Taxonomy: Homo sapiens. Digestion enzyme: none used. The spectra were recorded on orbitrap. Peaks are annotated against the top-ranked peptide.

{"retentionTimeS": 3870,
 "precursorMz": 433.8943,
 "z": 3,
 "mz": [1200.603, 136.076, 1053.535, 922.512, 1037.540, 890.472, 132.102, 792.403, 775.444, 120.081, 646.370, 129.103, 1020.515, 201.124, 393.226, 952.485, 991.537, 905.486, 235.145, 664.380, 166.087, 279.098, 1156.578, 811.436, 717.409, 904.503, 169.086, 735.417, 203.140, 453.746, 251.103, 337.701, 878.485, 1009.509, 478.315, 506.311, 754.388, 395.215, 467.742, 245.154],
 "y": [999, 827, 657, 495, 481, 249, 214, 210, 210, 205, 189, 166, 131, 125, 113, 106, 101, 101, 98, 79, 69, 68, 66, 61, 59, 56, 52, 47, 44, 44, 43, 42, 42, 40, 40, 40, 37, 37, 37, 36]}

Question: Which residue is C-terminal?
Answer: Phenylalanine [F].

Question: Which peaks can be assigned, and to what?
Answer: imm F at 120.08, imm Y at 136.08, y1 at 166.09, a2 at 235.15, internal YD-CO at 251.10, internal YD at 279.10, y6-NH3 at 792.40, b7 at 904.50, y7-NH3 at 905.49, y7 at 922.51, y8-NH3 at 1020.52, y8 at 1037.54, y9 at 1200.60

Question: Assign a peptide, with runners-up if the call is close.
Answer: VYDITRRETF [99%]

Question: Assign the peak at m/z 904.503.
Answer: m/z 904.503 is identified as b7, representing the first 7 residues (VYDITRR), charge 1+.

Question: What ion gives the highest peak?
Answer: The ion observed at m/z 1200.603 is y9. It represents the last 9 residues (YDITRRETF), charge 1+.